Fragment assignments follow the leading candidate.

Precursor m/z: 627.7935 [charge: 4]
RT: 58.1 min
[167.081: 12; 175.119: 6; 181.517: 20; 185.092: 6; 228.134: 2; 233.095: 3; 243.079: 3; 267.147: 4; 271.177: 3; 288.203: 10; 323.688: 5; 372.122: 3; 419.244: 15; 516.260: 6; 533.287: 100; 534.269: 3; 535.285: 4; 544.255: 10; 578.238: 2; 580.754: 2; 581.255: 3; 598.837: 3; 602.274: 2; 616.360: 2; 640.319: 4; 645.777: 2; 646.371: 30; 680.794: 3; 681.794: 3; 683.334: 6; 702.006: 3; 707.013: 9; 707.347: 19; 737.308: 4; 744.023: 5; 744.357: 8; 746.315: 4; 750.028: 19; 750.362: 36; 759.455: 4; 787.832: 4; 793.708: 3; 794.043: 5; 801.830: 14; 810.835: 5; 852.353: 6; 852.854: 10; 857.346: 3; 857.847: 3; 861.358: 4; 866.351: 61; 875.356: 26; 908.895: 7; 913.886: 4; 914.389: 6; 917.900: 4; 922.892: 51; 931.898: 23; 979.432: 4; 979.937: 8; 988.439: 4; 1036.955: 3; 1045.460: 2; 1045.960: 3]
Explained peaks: 175.12 (y1), 288.20 (y2), 419.24 (y3), 533.29 (y4), 267.15 (y4++), 646.37 (y5), 323.69 (y5++), 759.46 (y6), 640.32 (y15+++), 683.33 (y16+++), 707.01 (y17+++), 750.03 (y18+++), 793.71 (y19+++), 681.79 (b11++), 746.32 (b12++), 810.84 (b13++), 875.36 (b14++), 931.90 (b15++), 988.44 (b16++), 1045.46 (b17++), 271.18 (y2-NH3), 516.26 (y4-NH3), 243.08 (b2-H2O), 372.12 (b3-H2O), 737.31 (b12-H2O++), 801.83 (b13-H2O++), 866.35 (b14-H2O++), 922.89 (b15-H2O++), 979.43 (b16-H2O++), 1036.96 (b17-NH3++), 233.10 (a2), 228.13 (int(IN)), 707.35 (y17+++ isotope), 750.36 (y18+++ isotope), 794.04 (y19+++ isotope), 979.94 (b16-H2O++ isotope), 1045.96 (b17++ isotope)
Sequences that fit:
1) EMEAEMARREEEEELINMLR (high, 99%)
Calculated mass: 2507.1454 Da
Intensity explained: 78%
Cleavages seen: 14 of 19
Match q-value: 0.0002
From protein: Meiosis-specific nuclear structural protein 1 (CHLRE_17g737100v5, A0A2K3CRG7)
Position in protein: 316-335
Organism: Chlamydomonas reinhardtii
Observed mass: 2507.145 Da

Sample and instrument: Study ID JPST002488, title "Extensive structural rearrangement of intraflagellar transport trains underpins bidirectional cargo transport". This sample is of Chlamydomonas reinhardtii origin. Experimental condition: strain: CC-4422 (dhc1b-3, mt+); genotype: dhc1b-3 temperature-sensitive dynein-2 heavy chain mutant; material: cilia; treatment: 34 °C for 10 hours, in situ DSSO cross-linking; medium: Tris-acetate-phosphate (TAP); extract: DSSO cross-linked peptides, size exclusion chromatography fraction; fraction: SEC C4. Digestion enzyme: trypsin. Acquisition was done on Orbitrap Eclipse.